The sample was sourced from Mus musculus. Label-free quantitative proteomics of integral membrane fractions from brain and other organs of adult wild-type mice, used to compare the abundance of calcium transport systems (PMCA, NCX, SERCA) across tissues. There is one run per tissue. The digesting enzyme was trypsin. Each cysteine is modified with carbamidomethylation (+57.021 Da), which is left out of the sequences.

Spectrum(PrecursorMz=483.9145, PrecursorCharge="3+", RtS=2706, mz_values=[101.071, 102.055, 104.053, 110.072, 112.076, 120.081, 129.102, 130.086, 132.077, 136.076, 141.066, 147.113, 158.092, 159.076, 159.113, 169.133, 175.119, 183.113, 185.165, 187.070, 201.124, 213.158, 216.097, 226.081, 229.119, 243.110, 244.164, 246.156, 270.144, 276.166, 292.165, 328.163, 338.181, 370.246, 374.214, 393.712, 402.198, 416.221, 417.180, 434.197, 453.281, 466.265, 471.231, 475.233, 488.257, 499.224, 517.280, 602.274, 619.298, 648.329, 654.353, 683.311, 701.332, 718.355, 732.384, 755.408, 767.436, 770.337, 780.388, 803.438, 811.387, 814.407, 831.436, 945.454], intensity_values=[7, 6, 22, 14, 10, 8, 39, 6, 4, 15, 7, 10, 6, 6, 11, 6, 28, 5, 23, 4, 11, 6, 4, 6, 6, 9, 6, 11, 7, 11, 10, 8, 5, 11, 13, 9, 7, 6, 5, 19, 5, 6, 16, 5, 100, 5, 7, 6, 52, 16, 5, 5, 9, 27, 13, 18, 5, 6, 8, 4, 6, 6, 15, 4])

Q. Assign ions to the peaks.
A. y4 = 488.257, y5 = 619.298, y1 = 175.119, b6 = 718.355, immonium M = 104.053, y4-NH3 = 471.231, b7 = 831.436, y3 = 374.214, y6 = 732.384, y2 = 246.156, b3 = 370.246, int(NQ) = 243.110, b6-NH3 = 701.332, b4 = 517.280, immonium Q = 101.071, y1-NH3 = 158.092, y5-NH3 = 602.274, b7-NH3 = 814.407, b7²⁺ = 416.221, b6-CH4SO = 654.353, b4-CH4SO = 453.281, b7-CH4SO = 767.436, b8-NH3 = 945.454

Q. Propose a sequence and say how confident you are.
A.
1. KIQM(+15.99)SNLMNQAR (near certain)

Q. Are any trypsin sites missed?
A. Yes; the enzyme missed 1, after K1.

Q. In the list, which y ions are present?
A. y1, y2, y3, y4, y5 and y6.

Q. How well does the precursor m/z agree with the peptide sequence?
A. The calculated m/z is 483.9149, so the error is -0.8 ppm.